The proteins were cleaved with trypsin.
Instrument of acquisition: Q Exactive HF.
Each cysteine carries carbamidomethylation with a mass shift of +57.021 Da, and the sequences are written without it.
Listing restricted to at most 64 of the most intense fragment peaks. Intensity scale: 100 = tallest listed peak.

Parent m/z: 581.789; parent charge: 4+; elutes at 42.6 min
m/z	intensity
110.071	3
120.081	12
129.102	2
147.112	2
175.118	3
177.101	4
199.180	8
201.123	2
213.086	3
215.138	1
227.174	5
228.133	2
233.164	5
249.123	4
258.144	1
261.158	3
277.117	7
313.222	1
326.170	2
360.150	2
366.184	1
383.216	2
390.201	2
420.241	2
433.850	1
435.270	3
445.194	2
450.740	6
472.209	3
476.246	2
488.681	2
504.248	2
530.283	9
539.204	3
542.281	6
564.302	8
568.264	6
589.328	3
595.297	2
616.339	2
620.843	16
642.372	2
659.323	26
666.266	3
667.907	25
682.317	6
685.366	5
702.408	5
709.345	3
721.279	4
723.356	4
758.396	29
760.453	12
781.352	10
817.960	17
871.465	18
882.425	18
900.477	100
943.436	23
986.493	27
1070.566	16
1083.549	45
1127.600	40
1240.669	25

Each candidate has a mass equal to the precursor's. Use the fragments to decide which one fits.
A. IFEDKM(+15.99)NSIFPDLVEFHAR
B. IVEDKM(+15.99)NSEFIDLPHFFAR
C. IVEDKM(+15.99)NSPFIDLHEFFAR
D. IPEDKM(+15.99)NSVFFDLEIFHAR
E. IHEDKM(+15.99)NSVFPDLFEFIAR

The answer is A, IFEDKM(+15.99)NSIFPDLVEFHAR. Tally of matched b and y ions: 11 for A, 1 for B, 1 for C, 4 for D and 1 for E.

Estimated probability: 0.99
Assigned peaks: 110.071 is imm. H, 120.081 is imm. F, 175.118 is y1, 233.164 is a2, 261.158 is b2, 326.170 is PDL internal, 366.184 is y3-NH3, 383.216 is y3, 390.201 is b3, 530.283 is y4, 542.281 is y9++, 659.323 is y5, 758.396 is y6, 871.465 is y7, 986.493 is y8, 1083.549 is y9